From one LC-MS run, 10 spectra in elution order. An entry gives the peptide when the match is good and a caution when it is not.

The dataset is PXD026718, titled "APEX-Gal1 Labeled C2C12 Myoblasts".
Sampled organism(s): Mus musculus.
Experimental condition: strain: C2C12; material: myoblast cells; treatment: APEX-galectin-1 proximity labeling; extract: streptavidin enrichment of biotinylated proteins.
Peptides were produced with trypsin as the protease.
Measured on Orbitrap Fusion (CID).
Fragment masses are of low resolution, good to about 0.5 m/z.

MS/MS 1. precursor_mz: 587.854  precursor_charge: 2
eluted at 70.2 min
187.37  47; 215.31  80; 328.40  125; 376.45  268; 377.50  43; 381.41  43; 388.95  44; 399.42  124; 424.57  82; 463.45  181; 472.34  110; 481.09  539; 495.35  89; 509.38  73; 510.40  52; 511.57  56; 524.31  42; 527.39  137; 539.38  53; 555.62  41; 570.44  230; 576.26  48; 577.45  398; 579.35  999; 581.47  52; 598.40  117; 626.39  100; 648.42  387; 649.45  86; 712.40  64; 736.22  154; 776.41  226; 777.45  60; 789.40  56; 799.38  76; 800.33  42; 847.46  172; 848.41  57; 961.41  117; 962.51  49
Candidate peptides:
#1 TLLAQANSK(tmt): 99%
Monoisotopic mass: 1173.6920 Da
Bond coverage: 7 of 8
Source protein: Laminin subunit beta-1 (Lamb1, P02469)
Observed mass: 1173.693 Da
Ions assigned: a2 187.37, b2 215.31, b3 328.40, y1 376.45, y1 iso1 377.50, b4-H2O 381.41, y5²⁺ 388.95, b4 399.42, y6²⁺ 424.57, y2 463.45, y7²⁺ 481.09, b5-H2O 509.38, b5 527.39, a6 570.44, y3 577.45, b6-NH3 581.47, b6 598.40, y4 648.42, y4 iso1 649.45, b7 712.40, y5 776.41, y5 iso1 777.45, b8 799.38, b8 iso1 800.33, y6 847.46, y6 iso1 848.41

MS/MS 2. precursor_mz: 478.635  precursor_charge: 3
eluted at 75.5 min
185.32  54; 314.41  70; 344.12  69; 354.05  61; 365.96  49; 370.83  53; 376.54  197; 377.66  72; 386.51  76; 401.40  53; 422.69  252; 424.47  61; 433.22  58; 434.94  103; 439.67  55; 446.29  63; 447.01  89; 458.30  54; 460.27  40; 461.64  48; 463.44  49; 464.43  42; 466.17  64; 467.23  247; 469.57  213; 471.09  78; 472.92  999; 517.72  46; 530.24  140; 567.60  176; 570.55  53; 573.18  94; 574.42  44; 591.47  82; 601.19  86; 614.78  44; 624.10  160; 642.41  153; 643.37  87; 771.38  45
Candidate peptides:
#1 K(tmt)LVC(cam)LNTK(tmt): 25%
#2 (tmt)-KLVC(cam)LNTK(tmt): 15%
Positional isomers that this scan does not fully resolve.
Observed mass: 1432.883 Da
Ions assigned (best match): b4²⁺ 365.96, y1 376.54, y1 iso1 377.66, b5²⁺ 422.69, p-H2O³⁺ 472.92, b7²⁺ or y7-H2O²⁺ 530.24, b3 570.55, y3 591.47

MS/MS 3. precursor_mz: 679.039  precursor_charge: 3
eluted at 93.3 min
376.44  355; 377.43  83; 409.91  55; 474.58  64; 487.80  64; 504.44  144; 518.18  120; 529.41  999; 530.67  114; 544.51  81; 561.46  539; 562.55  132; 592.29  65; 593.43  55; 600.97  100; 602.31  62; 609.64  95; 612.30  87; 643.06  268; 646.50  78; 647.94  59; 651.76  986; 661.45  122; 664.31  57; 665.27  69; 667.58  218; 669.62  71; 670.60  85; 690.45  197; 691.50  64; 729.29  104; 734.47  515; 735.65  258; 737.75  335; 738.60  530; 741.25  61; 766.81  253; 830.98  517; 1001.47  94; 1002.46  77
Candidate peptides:
#1 TPLTHALPGLSEQEGQK(tmt): 99%
Monoisotopic mass: 2034.0949 Da
Bond coverage: 8 of 16
Source protein: Glypican-1 (Gpc1, Q9QZF2)
Observed mass: 2034.095 Da
Ions assigned: y1 376.44, y1 iso1 377.43, y5²⁺ 409.91, y6²⁺ 474.58, y2 504.44, y3 561.46, y3 iso1 562.55, b12²⁺ 609.64, y10²⁺ 651.76, y4 690.45, y4 iso1 691.50, b7 734.47, b7 iso1 735.65, b14²⁺ 737.75, b15²⁺ 766.81, b10 1001.47

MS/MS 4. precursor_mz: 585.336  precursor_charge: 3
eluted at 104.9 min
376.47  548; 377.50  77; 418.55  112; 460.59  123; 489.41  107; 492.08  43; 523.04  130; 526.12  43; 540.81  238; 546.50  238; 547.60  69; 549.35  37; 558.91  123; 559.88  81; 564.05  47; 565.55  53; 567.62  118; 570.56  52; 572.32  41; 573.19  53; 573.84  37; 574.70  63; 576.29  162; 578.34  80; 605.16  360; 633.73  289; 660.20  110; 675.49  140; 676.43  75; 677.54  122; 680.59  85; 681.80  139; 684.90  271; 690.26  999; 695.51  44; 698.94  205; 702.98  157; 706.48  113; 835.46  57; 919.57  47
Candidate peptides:
#1 K(tmt)VLDSFC(cam)EGLK(tmt): 70%
#2 (tmt)-KVLDSFC(cam)EGLK(tmt): 20%
Positional isomers that this scan does not fully resolve.
Source protein: Hemoglobin fetal subunit beta (P02081)
Observed mass: 1752.986 Da
Ions assigned (best match): y1 376.47, y1 iso1 377.50, y5²⁺ 418.55, b6²⁺ 460.59, y2 489.41, y6²⁺ 492.08, y3 546.50, y3 iso1 547.60, b3 570.56, b8²⁺ 605.16, b9²⁺ 633.73, y4 675.49, y4 iso1 676.43, b10²⁺ 690.26, y10²⁺ 698.94, y5 835.46, b6 919.57

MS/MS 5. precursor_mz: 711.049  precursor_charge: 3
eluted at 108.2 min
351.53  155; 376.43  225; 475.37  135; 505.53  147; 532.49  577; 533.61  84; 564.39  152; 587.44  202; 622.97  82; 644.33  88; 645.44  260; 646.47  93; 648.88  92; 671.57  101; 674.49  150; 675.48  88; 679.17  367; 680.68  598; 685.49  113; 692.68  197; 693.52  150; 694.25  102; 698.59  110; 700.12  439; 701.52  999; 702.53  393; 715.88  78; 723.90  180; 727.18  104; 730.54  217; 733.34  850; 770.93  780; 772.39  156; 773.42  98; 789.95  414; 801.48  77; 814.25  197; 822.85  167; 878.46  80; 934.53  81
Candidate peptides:
#1 K(tmt)GEELEEEWAPVEK(tmt): 60%
#2 (tmt)-KGEELEEEWAPVEK(tmt): 5%
Positional isomers that this scan does not fully resolve.
Observed mass: 2130.125 Da
Ions assigned (best match): y4²⁺ 351.53, y1 376.43, y2 505.53, b8²⁺ or y3-NH3 587.44, a4 645.44, b9-H2O²⁺ 671.57, b9²⁺ 680.68, y4 701.52, y4 iso1 702.53, b10²⁺ 715.88, y5 772.39, y5 iso1 773.42, b12²⁺ 814.25

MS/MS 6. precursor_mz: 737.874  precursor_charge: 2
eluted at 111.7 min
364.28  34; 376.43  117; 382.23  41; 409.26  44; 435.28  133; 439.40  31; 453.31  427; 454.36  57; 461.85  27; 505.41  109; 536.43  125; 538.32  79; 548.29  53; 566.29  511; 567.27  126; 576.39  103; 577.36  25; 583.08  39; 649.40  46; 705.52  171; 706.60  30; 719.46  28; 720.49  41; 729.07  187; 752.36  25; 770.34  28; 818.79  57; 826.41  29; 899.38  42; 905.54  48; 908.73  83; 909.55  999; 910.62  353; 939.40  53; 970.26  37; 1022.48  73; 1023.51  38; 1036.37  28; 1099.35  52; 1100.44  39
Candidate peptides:
#1 YFQMSLEAEK(tmt): 99%
Monoisotopic mass: 1473.7377 Da
Bond coverage: 7 of 9
Source protein: Laminin subunit beta-1 (Lamb1, P02469)
Observed mass: 1473.733 Da
Ions assigned: y1 376.43, b3 439.40, y6²⁺ 453.31, y2 505.41, y3 576.39, y3 iso1 577.36, y8²⁺ 583.08, y4 705.52, y4 iso1 706.60, p-H2O²⁺ 729.07, b6-H2O 752.36, b6 770.34, b7 899.38, y6 905.54, b9 1099.35, b9 iso1 1100.44

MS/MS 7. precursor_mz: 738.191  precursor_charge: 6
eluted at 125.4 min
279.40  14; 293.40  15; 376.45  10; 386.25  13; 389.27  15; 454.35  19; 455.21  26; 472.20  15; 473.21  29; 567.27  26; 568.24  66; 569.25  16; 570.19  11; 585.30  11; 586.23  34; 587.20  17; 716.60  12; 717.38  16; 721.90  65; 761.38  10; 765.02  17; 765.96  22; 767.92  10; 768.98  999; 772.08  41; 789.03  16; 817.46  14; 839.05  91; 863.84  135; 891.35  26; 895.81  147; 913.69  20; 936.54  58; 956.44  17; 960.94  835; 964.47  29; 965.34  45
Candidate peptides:
#1 (tmt)-M(ox)IK(tmt)LGLGIDEDDPTVDDTSAAVTEEMPPLEGDDDTSR isolated at M+2: 20%
#2 (tmt)-MIK(tmt)LGLGIDEDDPTVDDTSAAVTEEM(ox)PPLEGDDDTSR isolated at M+2: 20%
Positional isomers that this scan does not fully resolve.
Observed mass: 4423.102 Da (M+2 peak)
Ions assigned (best match): y16²⁺ 895.81, b13²⁺ 936.54, b4 960.94

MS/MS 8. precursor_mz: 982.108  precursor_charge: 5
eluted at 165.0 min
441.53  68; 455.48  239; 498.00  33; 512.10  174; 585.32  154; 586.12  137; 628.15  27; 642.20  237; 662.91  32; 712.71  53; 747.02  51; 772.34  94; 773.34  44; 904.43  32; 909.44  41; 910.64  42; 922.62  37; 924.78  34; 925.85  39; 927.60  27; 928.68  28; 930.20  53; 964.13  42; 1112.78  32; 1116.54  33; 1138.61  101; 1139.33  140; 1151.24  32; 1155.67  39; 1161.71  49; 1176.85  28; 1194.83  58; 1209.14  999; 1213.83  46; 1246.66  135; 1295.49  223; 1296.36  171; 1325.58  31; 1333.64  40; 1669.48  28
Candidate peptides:
#1 (tmt)-GVSSPDHIFLPIPNWEYK(tmt)ENPETEEDVGPIVQHIYELR isolated at M+1: 85%
Monoisotopic mass: 4904.5067 Da
Bond coverage: 7 of 37
Source protein: Integrin alpha-V (Itgav, P43406)
Observed mass: 4905.504 Da (M+1 peak)
Ions assigned: b7²⁺ 455.48, b8²⁺ 512.10, b9²⁺ 585.32, b10²⁺ 642.20, y11²⁺ 662.91, b6 772.34, b6 iso1 773.34, b7 909.44, y26³⁺ 1138.61, y29³⁺ 1246.66, y30³⁺ 1295.49

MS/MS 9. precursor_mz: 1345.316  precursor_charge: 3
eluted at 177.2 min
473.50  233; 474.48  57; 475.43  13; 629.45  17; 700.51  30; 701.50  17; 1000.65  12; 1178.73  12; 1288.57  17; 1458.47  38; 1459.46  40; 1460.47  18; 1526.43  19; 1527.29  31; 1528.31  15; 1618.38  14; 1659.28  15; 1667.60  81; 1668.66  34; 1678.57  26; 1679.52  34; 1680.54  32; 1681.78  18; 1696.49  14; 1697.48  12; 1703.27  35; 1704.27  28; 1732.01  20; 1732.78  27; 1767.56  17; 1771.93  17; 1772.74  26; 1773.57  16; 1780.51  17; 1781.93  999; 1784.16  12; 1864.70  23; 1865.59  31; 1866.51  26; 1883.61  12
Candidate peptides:
#1 (tmt)-QASSVYDDSYLGYSVAVGEFSGDDTEDFVAGVPK(tmt) isolated at M+1: 60%
Observed mass: 4032.926 Da (M+1 peak)
Ions assigned: y7²⁺ or y2 473.50, y5 700.51, y5 iso1 701.50, b11 1458.47, b11 iso1 1459.46, y27²⁺ 1527.29, b29²⁺ 1667.60, b13 1678.57, b13 iso1 1679.52, b15 1864.70, b15 iso1 1865.59

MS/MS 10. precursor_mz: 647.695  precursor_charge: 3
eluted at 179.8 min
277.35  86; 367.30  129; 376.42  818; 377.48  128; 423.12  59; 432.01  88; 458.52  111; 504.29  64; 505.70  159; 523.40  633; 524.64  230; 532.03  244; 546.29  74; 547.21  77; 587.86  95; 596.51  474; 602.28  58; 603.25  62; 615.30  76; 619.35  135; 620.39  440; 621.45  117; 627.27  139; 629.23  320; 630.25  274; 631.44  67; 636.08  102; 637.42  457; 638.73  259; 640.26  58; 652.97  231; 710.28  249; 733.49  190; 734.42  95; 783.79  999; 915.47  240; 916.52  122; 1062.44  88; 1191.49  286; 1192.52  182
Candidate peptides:
#1 TPFSLVGNVFELNFK(tmt): 99%
Monoisotopic mass: 1940.0610 Da
Bond coverage: 8 of 14
Source protein: Dolichyl-diphosphooligosaccharide--protein glycosyltransferase subunit 2 (Rpn2, Q9DBG6)
Observed mass: 1940.063 Da
Ions assigned: y1 376.42, y1 iso1 377.48, b9²⁺ 458.52, y2 523.40, b10²⁺ 532.03, b5 546.29, b11²⁺ 596.51, y3-H2O 619.35, y8²⁺ 620.39, b6-H2O 627.27, y3 637.42, b12²⁺ 652.97, b13²⁺ 710.28, y4-NH3 733.49, y4-NH3 iso1 734.42, b14²⁺ 783.79, b9 915.47, b9 iso1 916.52, b10 1062.44, b11 1191.49, b11 iso1 1192.52